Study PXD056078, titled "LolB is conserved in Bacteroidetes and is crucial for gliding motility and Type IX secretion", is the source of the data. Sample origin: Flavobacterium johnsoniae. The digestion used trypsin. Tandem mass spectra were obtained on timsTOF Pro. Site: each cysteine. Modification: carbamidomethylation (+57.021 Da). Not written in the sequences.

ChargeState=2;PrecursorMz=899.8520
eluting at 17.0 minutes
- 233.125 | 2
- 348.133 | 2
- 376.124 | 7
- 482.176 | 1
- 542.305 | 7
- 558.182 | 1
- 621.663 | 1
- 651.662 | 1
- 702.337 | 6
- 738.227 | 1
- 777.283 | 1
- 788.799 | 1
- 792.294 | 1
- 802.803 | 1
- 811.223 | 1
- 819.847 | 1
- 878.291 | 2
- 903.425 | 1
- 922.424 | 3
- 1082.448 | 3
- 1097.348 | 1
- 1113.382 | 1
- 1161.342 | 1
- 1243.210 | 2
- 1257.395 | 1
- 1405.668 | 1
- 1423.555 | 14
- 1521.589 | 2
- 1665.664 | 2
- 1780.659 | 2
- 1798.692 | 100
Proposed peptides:
1) TGGCPEDCGYCPQAAR - 90%
Modified residues: only the fixed ones | Elemental formula: C70H107N23O27S3 | Error: +1.4 ppm | Backbone bonds with an ion: 6 of 15 | Organism: Flavobacterium johnsoniae | Measured neutral mass: 1797.689 Da
What each peak is:
- 348.133: a4
- 376.124: b4
- 542.305: y5
- 702.337: y6
- 792.294: y13(2+)
- 922.424: y8
- 1082.448: y9
- 1097.348: b10
- 1257.395: b11
- 1423.555: y12
- 1798.692: p